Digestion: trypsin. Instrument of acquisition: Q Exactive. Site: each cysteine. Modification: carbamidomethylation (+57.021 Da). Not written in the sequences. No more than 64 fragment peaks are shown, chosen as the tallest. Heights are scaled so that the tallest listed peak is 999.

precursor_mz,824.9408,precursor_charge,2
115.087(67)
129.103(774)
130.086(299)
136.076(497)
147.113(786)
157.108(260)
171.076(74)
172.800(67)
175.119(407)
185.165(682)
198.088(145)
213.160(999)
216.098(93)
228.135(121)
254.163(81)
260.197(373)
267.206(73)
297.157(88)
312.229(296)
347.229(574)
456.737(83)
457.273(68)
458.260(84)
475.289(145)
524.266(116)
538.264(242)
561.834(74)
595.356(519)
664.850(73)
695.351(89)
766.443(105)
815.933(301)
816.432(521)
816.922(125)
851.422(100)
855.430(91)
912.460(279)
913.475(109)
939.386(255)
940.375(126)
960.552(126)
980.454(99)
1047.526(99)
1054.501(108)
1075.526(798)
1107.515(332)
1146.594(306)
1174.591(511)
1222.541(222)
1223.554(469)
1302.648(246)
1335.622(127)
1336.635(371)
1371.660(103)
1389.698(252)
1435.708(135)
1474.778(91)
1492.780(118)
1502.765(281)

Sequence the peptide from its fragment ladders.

At charge 2+, a precursor m/z of 824.9408 gives a neutral mass of 1647.867 Da.

y ladder, starting at 19.018 for water plus a proton, read from the C-terminus:
y1 147.113: +128.095 = K
y2 260.197: +113.084 = L/I
y3 347.229: +87.032 = S
y4 475.289: +128.060 = Q
y 1492.780: +1017.491 = an unresolved gap
What is left from the last y ion to MH+: 156.09 = R

b ladder from the N-terminus, baseline proton = 1.007:
b2 254.163: +253.156 = possibly P + R (order not shown)
b 595.356: +341.193 = an unresolved gap
b 855.430: +260.074 = possibly E + M (order not shown)
b 912.460: +57.030 = G
b 1075.526: +163.066 = Y
b 1174.591: +99.065 = V
b 1302.648: +128.057 = Q
b 1389.698: +87.050 = S
b 1502.765: +113.067 = L/I
Step from the final b ion to the whole peptide (MH+ - H2O): 128.10 = K

Given the precursor mass, the b ion at 254.163 and the y ion at 1492.780 break bonds that are 97.06 apart: P

Putting the steps together: RP<gap 341.193><gap 260.074>GYVQSLK. This is not a full sequence. Mass does not tell L from I, so L stands for either.

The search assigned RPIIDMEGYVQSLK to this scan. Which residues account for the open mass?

Gap 341.193 -> IID (341.195)
Gap 260.074 -> ME (260.083)
Calculated mass 1647.865 Da; observed 1647.867 Da.

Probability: 99%
What each peak is: y1 (147.11) | y2 (260.20) | y3 (347.23) | y4 (475.29) | y13 (1492.78) | b2 (254.16) | b5 (595.36) | b7 (855.43) | b8 (912.46) | b8++ (456.74) | b9 (1075.53) | b9++ (538.26) | b10 (1174.59) | b11 (1302.65) | b12 (1389.70) | b12++ (695.35) | b13 (1502.77) | y1-H2O (129.10) | y1-NH3 (130.09) | y4-H2O (457.27) | y4-NH3 (458.26) | y13-H2O (1474.78) | b12-H2O (1371.66) | a9 (1047.53) | a10 (1146.59) | p-H2O++ (815.93) | p-NH3++ (816.43) | internal-QS-H2O (198.09) | internal-QS (216.10) | internal-VQ (228.14) | imm. Y (136.08)